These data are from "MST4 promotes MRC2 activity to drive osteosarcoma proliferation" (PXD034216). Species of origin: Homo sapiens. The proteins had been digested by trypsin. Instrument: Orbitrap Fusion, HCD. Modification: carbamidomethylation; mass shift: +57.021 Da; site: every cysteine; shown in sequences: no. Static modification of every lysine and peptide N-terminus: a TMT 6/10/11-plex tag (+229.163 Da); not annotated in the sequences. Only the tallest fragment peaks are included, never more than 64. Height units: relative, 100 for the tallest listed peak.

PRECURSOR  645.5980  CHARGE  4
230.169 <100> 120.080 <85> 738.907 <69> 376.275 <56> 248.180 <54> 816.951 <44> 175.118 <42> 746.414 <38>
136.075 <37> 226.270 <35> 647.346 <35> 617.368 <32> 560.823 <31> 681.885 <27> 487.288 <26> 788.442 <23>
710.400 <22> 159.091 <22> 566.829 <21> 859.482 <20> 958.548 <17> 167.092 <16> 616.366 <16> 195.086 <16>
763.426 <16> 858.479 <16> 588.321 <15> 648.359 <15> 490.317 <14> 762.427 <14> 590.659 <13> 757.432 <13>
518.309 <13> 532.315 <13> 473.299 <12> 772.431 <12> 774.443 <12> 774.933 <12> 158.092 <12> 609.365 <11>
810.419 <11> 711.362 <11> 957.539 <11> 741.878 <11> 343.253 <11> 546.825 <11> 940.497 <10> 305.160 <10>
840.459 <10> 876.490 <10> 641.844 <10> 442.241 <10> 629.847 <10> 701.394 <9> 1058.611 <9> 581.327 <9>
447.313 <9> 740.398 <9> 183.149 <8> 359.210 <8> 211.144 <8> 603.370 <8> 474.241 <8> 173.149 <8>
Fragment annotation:
| m/z | ion |
|---|---|
| 175.118 | y1 |
| 711.362 | y5 |
| 810.419 | y6 |
| 474.241 | y7^2 |
| 359.210 | b1 |
| 487.288 | b4^2 |
| 560.823 | b5^2 |
| 617.368 | b6^2 |
| 681.885 | b7^2 |
| 710.400 | b8^2 |
| 738.907 | b9^2 |
| 788.442 | b10^2 |
| 816.951 | b11^2 |
| 590.659 | b12^3 |
| 158.092 | y1-NH3 |
| 305.160 | y2-NH3 |
| 518.309 | y4-CH4SO |
| 647.346 | y5-CH4SO |
| 746.414 | y6-CH4SO |
| 442.241 | y7-CH4SO^2 |
| 940.497 | y8-CH4SO |
| 701.394 | b8-H2O^2 |
| 876.490 | b12-H2O^2 |
| 120.080 | immonium F |
| 230.169 | whole tag |
Peptide candidates:
1. EKQEFLEGGVGHVEM(+15.99)LFR 99%
Modified residues: oxidation on M15
Monoisotopic mass: 2578.3619 Da
Share of listed intensity explained: 53%
Bond coverage: 12 of 17
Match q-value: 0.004
Taxon: Homo sapiens
Observed mass: 2578.363 Da